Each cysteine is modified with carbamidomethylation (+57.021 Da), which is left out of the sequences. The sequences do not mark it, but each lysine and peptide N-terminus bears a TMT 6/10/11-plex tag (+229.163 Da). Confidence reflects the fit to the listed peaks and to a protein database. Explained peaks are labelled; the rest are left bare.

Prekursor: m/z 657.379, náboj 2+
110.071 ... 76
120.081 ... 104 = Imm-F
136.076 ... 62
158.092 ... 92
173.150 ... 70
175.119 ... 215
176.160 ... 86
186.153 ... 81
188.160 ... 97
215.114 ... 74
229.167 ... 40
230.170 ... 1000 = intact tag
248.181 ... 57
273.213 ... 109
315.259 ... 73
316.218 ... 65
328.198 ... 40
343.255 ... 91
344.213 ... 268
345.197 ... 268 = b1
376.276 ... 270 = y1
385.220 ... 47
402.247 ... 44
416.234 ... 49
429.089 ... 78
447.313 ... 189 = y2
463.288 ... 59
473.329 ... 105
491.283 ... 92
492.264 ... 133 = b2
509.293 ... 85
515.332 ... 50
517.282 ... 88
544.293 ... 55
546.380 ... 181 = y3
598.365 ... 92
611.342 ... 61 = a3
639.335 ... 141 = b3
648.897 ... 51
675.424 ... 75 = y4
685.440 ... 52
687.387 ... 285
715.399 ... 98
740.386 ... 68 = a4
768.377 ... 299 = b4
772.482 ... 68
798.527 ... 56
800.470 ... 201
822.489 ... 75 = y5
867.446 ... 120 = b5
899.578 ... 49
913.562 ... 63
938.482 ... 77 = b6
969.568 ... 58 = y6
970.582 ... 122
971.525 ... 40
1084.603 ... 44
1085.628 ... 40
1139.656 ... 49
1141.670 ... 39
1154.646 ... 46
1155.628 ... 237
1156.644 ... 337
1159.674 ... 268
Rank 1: DFFEVAK
Conf.: high
Lower-ranked matches: none
Monoisotopic mass: 1312.7433 Da; Intensity explained: 40%; Residues whose order the peaks leave open: none

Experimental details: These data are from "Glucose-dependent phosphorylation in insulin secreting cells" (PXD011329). The sample analysed here came from Rattus norvegicus. Recorded for this sample: strain: INS-1E; material: cell lysate; medium: Krebs-Ringer bicarbonate HEPES buffer; multiplexed conditions: high glucose 16.7 mM and low glucose 2.5 mM at 5, 30 and 60 min. Protein cleavage by trypsin. The mass spectrometer used for acquisition was LTQ Orbitrap Elite.